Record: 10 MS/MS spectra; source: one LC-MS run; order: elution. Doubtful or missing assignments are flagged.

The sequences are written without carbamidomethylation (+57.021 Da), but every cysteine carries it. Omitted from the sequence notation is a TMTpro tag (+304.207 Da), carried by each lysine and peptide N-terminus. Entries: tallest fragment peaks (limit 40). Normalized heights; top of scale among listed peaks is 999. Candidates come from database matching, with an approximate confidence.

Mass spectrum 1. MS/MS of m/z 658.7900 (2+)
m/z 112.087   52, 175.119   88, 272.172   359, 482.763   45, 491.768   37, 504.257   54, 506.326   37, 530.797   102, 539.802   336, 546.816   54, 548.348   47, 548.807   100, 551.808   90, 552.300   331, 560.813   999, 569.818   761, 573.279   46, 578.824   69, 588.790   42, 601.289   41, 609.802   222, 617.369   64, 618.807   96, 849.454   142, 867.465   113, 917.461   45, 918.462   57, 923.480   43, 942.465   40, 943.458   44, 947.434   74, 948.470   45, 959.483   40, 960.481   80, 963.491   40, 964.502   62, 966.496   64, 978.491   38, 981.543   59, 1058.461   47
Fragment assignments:
m/z 175.119: y1 +R
m/z 272.172: y2 +P
m/z 548.348: b2 +SR
m/z 504.257: y4-H3PO4
m/z 617.369: b3-H3PO4
m/z 947.434: b5-H3PO4
m/z 609.802: precursor-H3PO4(2+)
m/z 112.087: R-NH3 immonium
Sequence: SRS[Phospho]YS[Phospho]PR
Estimated confidence: tentative, 60%
Other candidates: S[Phospho]RSYS[Phospho]PR (speculative, 10%); another sequence or form (speculative, 30%)
The fragments leave the site open.

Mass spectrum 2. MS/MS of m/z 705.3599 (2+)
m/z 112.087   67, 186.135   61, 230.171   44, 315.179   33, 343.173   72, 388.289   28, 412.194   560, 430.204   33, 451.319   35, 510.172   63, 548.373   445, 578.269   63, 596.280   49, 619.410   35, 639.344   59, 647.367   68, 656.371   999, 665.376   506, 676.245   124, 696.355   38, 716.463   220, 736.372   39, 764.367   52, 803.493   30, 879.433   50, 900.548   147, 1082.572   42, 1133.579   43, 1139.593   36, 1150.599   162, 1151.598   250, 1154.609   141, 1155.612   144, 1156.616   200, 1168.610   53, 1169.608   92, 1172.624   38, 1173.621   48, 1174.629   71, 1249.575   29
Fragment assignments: nothing assigned
Sequence: not identified

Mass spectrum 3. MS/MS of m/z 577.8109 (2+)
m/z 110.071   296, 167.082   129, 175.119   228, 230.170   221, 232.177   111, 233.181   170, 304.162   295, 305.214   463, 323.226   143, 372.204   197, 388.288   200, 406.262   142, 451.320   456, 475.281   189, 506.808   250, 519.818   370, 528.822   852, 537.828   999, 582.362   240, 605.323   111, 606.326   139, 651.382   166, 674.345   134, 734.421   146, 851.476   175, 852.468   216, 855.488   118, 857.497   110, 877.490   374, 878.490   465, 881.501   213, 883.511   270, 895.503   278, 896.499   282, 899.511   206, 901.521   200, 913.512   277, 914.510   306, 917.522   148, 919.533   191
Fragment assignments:
m/z 175.119: y1 +R
m/z 304.162: y2 +E
m/z 406.262: b1 +T
m/z 851.476: b5
m/z 606.326: b3-H2O
m/z 305.214: cleaved tag
Sequence: TM[Oxidation]ANLER
Estimated confidence: speculative, 30%
Other candidates: another sequence or form (fair, 70%)

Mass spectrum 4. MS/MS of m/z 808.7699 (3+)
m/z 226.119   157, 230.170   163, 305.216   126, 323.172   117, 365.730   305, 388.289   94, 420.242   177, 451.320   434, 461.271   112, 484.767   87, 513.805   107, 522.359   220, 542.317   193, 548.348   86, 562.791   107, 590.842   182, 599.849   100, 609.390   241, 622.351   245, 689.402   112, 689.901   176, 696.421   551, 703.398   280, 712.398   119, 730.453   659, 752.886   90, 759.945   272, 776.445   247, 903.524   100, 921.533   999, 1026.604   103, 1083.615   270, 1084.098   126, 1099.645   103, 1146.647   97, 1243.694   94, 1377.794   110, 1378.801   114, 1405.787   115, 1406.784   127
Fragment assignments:
m/z 451.320: y1 +K
m/z 522.359: y2 +A
m/z 562.791: y8(2+)
m/z 1243.694: b8
m/z 622.351: b8(2+)
m/z 1026.604: y8-H3PO4
m/z 513.805: y8-H3PO4(2+)
m/z 1083.615: y9-H3PO4
m/z 542.317: y9-H3PO4(2+)
m/z 305.216: cleaved tag
Sequence: AQCPRVQVGVGS[Phospho]HAAAK
Estimated confidence: fair, 70%
Other candidates: another sequence or form (speculative, 30%)

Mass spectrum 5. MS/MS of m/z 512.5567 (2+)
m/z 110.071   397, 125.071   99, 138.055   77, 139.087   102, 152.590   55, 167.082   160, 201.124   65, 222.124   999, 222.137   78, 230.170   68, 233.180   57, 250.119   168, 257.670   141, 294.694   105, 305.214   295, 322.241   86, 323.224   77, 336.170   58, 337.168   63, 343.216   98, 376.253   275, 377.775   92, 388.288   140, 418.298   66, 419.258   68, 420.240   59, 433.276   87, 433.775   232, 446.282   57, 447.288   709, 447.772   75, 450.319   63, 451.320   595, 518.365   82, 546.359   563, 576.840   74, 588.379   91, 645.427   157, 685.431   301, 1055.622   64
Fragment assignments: nothing assigned
Sequence: none found

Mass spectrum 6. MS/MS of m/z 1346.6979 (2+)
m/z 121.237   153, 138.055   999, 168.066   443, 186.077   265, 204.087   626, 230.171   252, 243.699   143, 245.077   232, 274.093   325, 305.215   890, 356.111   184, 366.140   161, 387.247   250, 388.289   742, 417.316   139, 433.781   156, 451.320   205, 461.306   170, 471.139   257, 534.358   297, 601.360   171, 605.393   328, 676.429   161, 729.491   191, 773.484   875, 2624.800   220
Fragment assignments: nothing assigned
Sequence: none found

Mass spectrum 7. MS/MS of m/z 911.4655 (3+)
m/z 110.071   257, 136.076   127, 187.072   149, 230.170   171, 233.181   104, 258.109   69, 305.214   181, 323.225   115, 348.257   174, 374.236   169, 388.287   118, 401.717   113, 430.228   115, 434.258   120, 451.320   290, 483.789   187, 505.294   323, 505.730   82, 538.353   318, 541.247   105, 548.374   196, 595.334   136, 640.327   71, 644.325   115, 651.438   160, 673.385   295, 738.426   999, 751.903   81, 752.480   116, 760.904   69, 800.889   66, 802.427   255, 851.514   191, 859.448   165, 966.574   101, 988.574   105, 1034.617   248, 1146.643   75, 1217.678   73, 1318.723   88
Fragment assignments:
m/z 451.320: y1 +K
m/z 538.353: y2 +S
m/z 651.438: y3 +L
m/z 752.480: y4 +T
m/z 1034.617: y7 +PNA
m/z 966.574: b3-H3PO4
m/z 483.789: b3-H3PO4(2+)
m/z 644.325: b6-H3PO4(2+)
m/z 800.889: b9-H3PO4(2+)
m/z 305.214: cleaved tag
Sequence: KCS[Phospho]PGS[Phospho]PTDPNATLSK
Estimated confidence: fair, 70%
Other candidates: another sequence or form (speculative, 30%)

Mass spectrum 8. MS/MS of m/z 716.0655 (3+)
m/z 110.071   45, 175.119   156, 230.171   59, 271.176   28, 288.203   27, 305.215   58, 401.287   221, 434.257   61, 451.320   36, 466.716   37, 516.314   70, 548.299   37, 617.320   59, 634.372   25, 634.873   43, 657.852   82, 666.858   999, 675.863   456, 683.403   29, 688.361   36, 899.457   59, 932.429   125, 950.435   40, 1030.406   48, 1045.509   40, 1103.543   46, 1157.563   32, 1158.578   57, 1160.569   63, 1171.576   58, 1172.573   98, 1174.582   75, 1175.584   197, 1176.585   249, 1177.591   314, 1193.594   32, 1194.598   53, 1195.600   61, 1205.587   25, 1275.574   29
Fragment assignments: nothing assigned
Sequence: none found

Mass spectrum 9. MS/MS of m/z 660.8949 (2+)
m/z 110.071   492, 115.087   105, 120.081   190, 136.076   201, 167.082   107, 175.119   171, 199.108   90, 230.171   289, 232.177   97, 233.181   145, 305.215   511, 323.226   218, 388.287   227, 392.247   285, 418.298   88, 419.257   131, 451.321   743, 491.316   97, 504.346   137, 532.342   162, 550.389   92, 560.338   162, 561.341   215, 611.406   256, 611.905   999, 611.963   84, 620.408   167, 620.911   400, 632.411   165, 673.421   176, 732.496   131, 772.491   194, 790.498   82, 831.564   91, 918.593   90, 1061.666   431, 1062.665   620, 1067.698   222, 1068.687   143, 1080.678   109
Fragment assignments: nothing assigned
Sequence: unassigned

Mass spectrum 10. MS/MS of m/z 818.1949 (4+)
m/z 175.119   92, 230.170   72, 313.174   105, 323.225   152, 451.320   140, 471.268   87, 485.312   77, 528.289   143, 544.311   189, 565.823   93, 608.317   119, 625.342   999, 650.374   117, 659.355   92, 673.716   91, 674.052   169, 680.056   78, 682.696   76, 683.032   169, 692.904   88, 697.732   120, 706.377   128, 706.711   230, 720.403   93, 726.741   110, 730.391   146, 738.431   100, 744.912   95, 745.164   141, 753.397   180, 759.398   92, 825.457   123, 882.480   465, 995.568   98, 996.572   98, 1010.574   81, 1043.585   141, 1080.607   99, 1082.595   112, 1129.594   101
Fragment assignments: nothing assigned
Sequence: unassigned

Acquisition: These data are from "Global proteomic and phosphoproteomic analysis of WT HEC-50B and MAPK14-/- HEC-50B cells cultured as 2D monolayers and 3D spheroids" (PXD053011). Source organism: Homo sapiens. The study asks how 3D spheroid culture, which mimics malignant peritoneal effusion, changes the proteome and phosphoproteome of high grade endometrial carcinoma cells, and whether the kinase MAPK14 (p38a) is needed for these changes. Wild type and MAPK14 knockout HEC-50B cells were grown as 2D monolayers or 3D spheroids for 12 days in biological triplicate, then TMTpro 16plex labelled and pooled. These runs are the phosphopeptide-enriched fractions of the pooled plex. Experimental condition: strain: HEC-50B; material: cells; time: 12 days culture; extract: phosphopeptides (Fe-NTA enrichment); mixed conditions: wild type and MAPK14 knockout, 2D monolayer and 3D spheroid; fraction: 3. The digest was prepared with trypsin. Recorded with HCD fragmentation (instrument: Orbitrap Exploris 480).